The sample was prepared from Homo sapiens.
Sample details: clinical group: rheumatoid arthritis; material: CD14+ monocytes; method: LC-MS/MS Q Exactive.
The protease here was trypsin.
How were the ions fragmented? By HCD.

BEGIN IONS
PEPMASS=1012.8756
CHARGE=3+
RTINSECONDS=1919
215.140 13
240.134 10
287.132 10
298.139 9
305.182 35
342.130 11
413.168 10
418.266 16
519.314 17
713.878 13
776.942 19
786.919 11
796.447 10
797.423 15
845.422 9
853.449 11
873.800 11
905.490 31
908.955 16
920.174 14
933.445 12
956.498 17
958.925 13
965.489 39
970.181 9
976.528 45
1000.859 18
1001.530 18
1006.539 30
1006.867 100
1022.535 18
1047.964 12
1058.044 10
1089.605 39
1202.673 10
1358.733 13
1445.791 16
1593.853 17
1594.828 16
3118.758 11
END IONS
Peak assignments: 215.140 -> int(TI), 287.132 -> b3, 305.182 -> y3, 418.266 -> y4, 519.314 -> y5, 713.878 -> b12-NH3^2, 786.919 -> b13-H2O^2, 853.449 -> b14^2, 905.490 -> y8, 908.955 -> b15-NH3^2, 965.489 -> b16-NH3^2, 976.528 -> y9, 1006.539 -> precursor-H2O^3, 1006.867 -> precursor-NH3^3, 1089.605 -> y10, 1445.791 -> y13
Best match: QSAC(cam)NLEKKQKKFDQLLAEEKTISAK selected as M+1 (0.75); else QSAC(cam)NLEKKQKKFDQ(deam)LLAEEKTISAK (0.10)
Species: Homo sapiens